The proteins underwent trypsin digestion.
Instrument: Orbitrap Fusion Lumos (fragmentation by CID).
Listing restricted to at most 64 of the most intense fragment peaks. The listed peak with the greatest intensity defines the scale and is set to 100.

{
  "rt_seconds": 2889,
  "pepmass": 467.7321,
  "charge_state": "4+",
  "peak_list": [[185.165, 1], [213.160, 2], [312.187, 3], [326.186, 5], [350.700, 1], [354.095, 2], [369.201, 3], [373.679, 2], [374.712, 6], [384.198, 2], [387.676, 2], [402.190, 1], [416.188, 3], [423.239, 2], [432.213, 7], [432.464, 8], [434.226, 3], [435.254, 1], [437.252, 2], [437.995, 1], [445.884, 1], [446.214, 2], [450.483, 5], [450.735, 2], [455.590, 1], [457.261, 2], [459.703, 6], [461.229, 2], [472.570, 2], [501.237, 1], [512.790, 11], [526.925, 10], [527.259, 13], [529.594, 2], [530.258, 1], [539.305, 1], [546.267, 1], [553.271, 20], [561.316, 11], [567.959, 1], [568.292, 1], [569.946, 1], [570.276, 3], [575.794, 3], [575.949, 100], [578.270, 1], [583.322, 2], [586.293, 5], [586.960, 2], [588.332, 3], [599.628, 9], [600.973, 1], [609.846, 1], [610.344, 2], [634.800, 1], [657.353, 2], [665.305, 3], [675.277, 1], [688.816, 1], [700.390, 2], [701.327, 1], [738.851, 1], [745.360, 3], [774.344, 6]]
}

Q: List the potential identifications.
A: AAFYHQPWAQEAVGRH (99%)

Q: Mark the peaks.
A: y3 369.201, y10^3 384.198, y14^4 432.213, y14^4+i 432.464, y8^2 434.226, y12^3 472.570, b8^2 501.237, y13^3 526.925, y13^3+i 527.259, y5 539.305, y10^2 575.794, y14^3 575.949, y15^3 599.628, b11^2 665.305